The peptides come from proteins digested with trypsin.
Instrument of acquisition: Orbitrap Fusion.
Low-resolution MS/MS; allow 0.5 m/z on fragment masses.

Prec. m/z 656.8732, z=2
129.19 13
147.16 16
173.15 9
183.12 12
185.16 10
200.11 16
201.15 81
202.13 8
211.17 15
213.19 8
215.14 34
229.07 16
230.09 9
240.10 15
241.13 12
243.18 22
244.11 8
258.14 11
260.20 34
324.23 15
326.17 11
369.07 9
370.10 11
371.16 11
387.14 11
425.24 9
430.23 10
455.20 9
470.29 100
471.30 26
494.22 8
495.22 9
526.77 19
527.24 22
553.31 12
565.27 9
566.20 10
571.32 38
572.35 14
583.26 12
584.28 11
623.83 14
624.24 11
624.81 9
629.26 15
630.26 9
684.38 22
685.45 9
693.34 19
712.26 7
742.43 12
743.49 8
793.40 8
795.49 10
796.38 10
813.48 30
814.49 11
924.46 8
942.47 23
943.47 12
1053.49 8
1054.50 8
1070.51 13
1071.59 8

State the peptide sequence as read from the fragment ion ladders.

A precursor at m/z 656.8732 with charge 2+ means a neutral mass of 1311.732 Da.

y series, C-terminal residue first, counted from water plus a proton (19.018):
y1 147.16: +128.14 = K/Q
y2 260.20: +113.04 = L/I
y4 470.29: +210.09 = maybe L/I + P; order not shown
y5 571.32: +101.03 = T
y6 684.38: +113.06 = L/I
y7 813.48: +129.10 = E
y8 942.47: +128.99 = E
y9 1070.51: +128.04 = K/Q
Last y ion to whole peptide (MH+): 242.23 = maybe E + L/I, or K/Q + N; order not shown

Series: b; read from: N-terminus; start: a proton (1.007):
b? 371.16: +370.15 = an unresolved gap
b? 629.26: +258.10 = a gap consistent with E + E
b? 742.43: +113.17 = L/I
b? 1053.49: +311.06 = an unresolved gap
Difference between MH+ less water and the last b ion: 241.24 = maybe K/Q + L/I; order not shown

What the steps support is [242.23](K/Q)EELT[210.09]L(K/Q); they leave the rest open. Read L as L or I.

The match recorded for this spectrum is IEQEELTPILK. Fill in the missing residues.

IE accounts for the 242.23 gap (calc. 242.127).
PI accounts for the 210.09 gap (calc. 210.137).
Calculated mass 1311.729 Da; observed 1311.732 Da.

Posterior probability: 99%
Assignments: 147.16: y1 | 215.14: a2 | 243.18: b2 or y2-NH3 | 260.20: y2 | 371.16: b3 | 470.29: y4 | 471.30: y4 iso1 | 553.31: y5-H2O | 571.32: y5 | 572.35: y5 iso1 | 629.26: b5 | 684.38: y6 | 685.45: y6 iso1 | 742.43: b6 | 795.49: y7-H2O | 813.48: y7 | 814.49: y7 iso1 | 942.47: y8 | 943.47: y8 iso1 | 1053.49: b9 | 1070.51: y9 | 1071.59: y9 iso1